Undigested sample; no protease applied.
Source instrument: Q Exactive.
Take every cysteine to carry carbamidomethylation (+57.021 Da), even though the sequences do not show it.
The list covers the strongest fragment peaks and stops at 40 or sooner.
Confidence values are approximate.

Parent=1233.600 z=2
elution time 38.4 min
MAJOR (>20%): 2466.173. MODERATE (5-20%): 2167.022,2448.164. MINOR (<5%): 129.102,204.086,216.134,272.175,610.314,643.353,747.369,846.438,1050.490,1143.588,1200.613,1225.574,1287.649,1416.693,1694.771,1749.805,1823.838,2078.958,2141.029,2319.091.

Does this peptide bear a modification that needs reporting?
Nope.

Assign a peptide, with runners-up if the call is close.
WISKQEYDESGPSIVHRKCF (near certain, 99%)

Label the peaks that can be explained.
2466.173 is prec, 2167.022 is y18, 1416.693 is y12, 747.369 is y5, 846.438 is y6, 1050.490 is b8, 610.314 is y4, 1200.613 is y10, 272.175 is a2, 1694.771 is y14, 1287.649 is y11, 1823.838 is y15, 1143.588 is y9, 643.353 is b5

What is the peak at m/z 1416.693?
That's y12 at m/z 1416.693, in other words the last 12 residues (ESGPSIVHRKCF), charge 1+.